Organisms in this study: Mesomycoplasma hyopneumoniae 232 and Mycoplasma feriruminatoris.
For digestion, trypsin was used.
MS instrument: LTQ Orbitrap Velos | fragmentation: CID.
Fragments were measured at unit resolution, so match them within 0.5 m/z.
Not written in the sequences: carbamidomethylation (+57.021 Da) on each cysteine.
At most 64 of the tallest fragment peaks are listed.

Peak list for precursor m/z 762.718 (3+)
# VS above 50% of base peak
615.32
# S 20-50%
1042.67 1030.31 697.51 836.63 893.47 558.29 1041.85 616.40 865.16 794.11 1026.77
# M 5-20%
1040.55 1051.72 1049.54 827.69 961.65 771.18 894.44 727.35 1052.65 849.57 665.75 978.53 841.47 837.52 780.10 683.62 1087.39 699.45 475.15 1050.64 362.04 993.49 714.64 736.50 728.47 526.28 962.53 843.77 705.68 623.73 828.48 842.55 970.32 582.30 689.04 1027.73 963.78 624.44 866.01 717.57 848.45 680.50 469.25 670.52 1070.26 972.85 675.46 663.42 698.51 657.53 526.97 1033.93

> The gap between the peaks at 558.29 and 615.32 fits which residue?
Taking the difference yields 57.03, in agreement with glycine (G), residue mass 57.02.

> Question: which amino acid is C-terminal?
K = lysine.

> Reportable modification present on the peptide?
No, none.

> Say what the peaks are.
{"y6": 558.29, "y7": 615.32, "y7 isotope": 616.40, "b11++": 623.73, "b12++": 697.51, "b13++": 771.18, "b14++": 836.63, "y9": 893.47, "y9 isotope": 894.44, "y19++": 1030.31, "y10": 1040.55, "b19++": 1041.85, "y20++": 1087.39}

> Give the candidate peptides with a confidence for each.
INDESRPISSFFFMGPTGVGK
Confidence: 0.90

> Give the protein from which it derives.
ATP-dependent serine proteinase, heat shock protein (clpB, Q601C4, Mesomycoplasma hyopneumoniae), residues 428 to 448.